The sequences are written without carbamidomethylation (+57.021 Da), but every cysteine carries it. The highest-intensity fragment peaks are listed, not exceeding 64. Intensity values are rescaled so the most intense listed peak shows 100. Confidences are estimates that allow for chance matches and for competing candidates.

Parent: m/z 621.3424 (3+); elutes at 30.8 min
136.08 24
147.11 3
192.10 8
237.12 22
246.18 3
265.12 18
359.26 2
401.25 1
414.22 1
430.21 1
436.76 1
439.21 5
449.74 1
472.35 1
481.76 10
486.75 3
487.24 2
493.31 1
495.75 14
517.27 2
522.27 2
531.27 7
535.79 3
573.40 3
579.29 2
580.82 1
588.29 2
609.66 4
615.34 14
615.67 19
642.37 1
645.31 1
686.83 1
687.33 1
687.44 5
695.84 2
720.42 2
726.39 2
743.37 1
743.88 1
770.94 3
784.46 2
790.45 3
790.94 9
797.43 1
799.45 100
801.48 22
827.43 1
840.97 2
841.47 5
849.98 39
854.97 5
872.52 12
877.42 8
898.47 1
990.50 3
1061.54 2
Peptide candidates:
1) YTGTRPSNLANNTILVK | 99%
Modified residues: none
Chemical formula: C81H136N24O26
Monoisotopic mass: 1861.0058 Da
Residues whose order the peaks leave open: P6-N8
Marked peaks:
136.08 → immonium Y
147.11 → y1
237.12 → a2
246.18 → y2
265.12 → b2
359.26 → y3
401.25 → y7(2+)
430.21 → b8-H2O(2+)
436.76 → y8(2+)
439.21 → b8(2+)
472.35 → y4
486.75 → b9-H2O(2+)
487.24 → b9-NH3(2+)
493.31 → y9(2+)
495.75 → b9(2+)
522.27 → b10-H2O(2+)
531.27 → b10(2+)
573.40 → y5
579.29 → b5
588.29 → b11(2+)
615.34 → p-H2O(3+)
615.67 → p-NH3(3+)
642.37 → y12(2+)
645.31 → b12(2+)
686.83 → b13-H2O(2+)
687.33 → b13-H2O(2+) iso1
687.44 → y6
695.84 → b13(2+)
720.42 → y13(2+)
743.37 → b14-H2O(2+)
743.88 → b14-H2O(2+) iso1
770.94 → y14(2+)
784.46 → y7-NH3
790.45 → y15-H2O(2+)
790.94 → y15-NH3(2+)
799.45 → y15(2+)
801.48 → y7
840.97 → y16-H2O(2+)
841.47 → y16-NH3(2+)
849.98 → y16(2+)
872.52 → y8
877.42 → b8
990.50 → b9
1061.54 → b10

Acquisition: Sample details: run type: standard. The fragments were produced by HCD. Sample: chemically synthesised peptides.